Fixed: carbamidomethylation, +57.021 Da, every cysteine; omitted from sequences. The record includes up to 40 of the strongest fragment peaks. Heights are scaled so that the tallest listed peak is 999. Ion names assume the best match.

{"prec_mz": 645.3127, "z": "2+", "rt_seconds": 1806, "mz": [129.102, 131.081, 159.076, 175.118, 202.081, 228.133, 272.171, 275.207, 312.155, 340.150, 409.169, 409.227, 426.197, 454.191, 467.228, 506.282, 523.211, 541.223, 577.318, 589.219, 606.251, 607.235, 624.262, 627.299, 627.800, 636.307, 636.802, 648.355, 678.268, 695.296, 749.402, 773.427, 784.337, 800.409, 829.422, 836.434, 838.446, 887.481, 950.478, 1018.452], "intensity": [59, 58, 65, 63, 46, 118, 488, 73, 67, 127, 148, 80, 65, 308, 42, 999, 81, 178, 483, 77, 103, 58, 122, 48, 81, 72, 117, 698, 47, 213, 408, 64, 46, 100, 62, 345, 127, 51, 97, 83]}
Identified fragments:
mz,ion
175.118,y1 +R
272.171,y2 +P
409.227,y3 +H
506.282,y4 +P
577.318,y5 +A
648.355,y6 +A
749.402,y7 +T
836.434,y8 +S
950.478,y9 +N
340.150,b3 +(-17.03)-QDL
454.191,b4 +N
541.223,b5 +S
784.337,b8 +TAA
1018.452,b10 +PH
467.228,y9-NH3(2+)
523.211,b5-H2O
624.262,b6-H2O
695.296,b7-H2O
312.155,a3
426.197,a4
636.307,prec-H2O(2+)
636.802,prec-NH3(2+)
202.081,internal NS
228.133,internal LN
Candidates, best first:
1. (-17.03)-QDLNSTAAPHPR, probability 0.99
Elemental formula: C54H84N18O19
Calculated monoisotopic mass: 1288.6160 Da
Share of listed intensity explained: 81%
Species: Homo sapiens
Observed mass: 1288.611 Da
Order not shown by the fragments: Q1-L3

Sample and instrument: This sample is of Homo sapiens origin. Fragmentation was done with HCD.